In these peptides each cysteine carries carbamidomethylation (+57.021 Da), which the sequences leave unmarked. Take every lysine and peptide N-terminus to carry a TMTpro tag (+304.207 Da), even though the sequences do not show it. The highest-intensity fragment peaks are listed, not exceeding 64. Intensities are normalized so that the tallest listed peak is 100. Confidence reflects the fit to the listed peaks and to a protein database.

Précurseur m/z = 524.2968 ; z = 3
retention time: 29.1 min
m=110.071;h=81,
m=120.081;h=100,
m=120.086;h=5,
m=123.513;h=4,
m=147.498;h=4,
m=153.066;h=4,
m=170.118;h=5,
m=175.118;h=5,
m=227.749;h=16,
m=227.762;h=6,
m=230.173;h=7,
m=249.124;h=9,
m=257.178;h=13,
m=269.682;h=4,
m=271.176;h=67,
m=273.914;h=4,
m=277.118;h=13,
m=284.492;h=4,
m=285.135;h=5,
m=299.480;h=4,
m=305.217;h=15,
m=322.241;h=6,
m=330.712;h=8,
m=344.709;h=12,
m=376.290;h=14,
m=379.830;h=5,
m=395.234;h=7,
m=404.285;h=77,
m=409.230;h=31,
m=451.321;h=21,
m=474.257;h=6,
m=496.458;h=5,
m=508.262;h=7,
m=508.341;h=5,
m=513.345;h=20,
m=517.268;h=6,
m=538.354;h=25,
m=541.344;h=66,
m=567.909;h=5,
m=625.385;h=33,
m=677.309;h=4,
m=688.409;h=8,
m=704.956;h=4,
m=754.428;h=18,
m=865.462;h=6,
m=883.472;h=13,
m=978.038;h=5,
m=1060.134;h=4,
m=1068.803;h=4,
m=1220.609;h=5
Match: VHFEESSK (confident, 99%)
Molecular formula: C58[13C]14H113N13[15N]4O21
Theoretical neutral mass: 1569.8648 Da
Explained intensity: 81%
Bonds covered: 7 of 7
Protein: X-ray repair cross-complementing protein 6 (XRCC6, P12956)
Protein positions: 231-238
Neutral mass: 1569.869 Da
Residues whose order the peaks leave open: none
Assignments: Imm-H at 110.071, Imm-F at 120.081, int FE-CO at 249.124, y2++ at 269.682, b2++ at 271.176, int FE at 277.118, int HF at 285.135, tag ion at 305.217, b3++ at 344.709, a1 at 376.290, b1 at 404.285, b4++ at 409.230, y1 at 451.321, b6-H2O++ at 508.262, a2 at 513.345, b6++ at 517.268, y2 at 538.354, b2 at 541.344, y3 at 625.385, b3 at 688.409, y4 at 754.428, y5-H2O at 865.462, y5 at 883.472

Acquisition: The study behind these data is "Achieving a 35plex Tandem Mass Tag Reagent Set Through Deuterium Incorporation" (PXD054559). Species: Homo sapiens. Conditions of this sample: material: cells. The digestion used trypsin. Fragmentation mode: HCD.